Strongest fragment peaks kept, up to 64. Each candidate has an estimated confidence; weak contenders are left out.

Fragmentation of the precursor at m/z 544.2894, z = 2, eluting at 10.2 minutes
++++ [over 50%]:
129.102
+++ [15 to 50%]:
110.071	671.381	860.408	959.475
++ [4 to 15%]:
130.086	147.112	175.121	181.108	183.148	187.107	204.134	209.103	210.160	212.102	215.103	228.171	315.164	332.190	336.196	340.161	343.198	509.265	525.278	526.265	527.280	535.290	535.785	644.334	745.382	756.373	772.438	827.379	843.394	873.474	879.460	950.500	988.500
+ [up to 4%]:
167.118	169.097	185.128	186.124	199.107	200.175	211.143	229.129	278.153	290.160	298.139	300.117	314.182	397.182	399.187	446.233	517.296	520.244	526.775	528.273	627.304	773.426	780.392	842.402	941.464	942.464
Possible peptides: {"KVDTTPNQGK": "99%"}
PTMs: none; Formula: C45H78N14O17; Calculated mass: 1086.5669 Da; Share of listed intensity explained: 62%; Backbone bonds with an ion: 8 of 9; Protein: Ribosome-binding protein 1 (RRBP1, Q9P2E9); Location: 271-280; Organism: Homo sapiens; Order not fixed by the main ion series: T5-P6
Labelled peaks:
y1-H2O	129.102
y1-NH3	130.086
y1	147.112
y2-H2O	186.124
y2-NH3	187.107
TP internal	199.107
a2	200.175
y2	204.134
b2-H2O	210.160
b2-NH3	211.143
PN internal	212.102
VD internal	215.103
b2	228.171
y3-H2O	314.182
y3-NH3	315.164
y3	332.190
PNQ internal	340.161
b3	343.198
PNQG internal	397.182
y4	446.233
y5-NH3	526.265
b5-H2O	527.280
y6-NH3	627.304
y6	644.334
y7	745.382
y8-H2O	842.402
y8	860.408
b9	941.464
b9+i	942.464
y9	959.475

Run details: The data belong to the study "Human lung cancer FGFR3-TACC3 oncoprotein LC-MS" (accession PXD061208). The sample comes from Homo sapiens. Sample details: strain: A549; material: cell lysate immunoprecipitate; genotype: FGFR3 overexpression; extract: anti-FLAG immunoprecipitation. Proteins were cut into peptides with trypsin. Fragment spectra were generated by HCD and measured on Orbitrap Exploris 480.